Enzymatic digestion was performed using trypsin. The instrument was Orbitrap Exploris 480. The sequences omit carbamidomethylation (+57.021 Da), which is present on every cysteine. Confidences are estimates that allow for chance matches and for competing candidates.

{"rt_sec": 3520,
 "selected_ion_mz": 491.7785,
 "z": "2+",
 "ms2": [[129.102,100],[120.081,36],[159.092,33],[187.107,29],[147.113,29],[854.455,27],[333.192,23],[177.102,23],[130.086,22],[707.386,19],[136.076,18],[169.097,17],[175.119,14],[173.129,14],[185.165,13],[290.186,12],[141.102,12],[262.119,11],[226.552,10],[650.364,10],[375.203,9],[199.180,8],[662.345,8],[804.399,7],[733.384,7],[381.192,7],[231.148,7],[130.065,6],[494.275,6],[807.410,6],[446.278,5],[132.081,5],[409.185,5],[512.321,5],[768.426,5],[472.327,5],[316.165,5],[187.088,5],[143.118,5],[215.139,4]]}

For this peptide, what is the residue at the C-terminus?
The residue is lysine (K).

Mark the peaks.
{"129.102": "y1-H2O+", "120.081": "immonium F", "159.092": "immonium W", "147.113": "y1+", "854.455": "y7+", "333.192": "b3+", "130.086": "y1-NH3+", "707.386": "y6+", "262.119": "internal-FGG", "650.364": "b6+", "375.203": "internal-GGFL", "446.278": "y3+", "409.185": "internal-FGGF", "316.165": "b3-NH3+"}

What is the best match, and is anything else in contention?
- KFGGFLWK: 0.99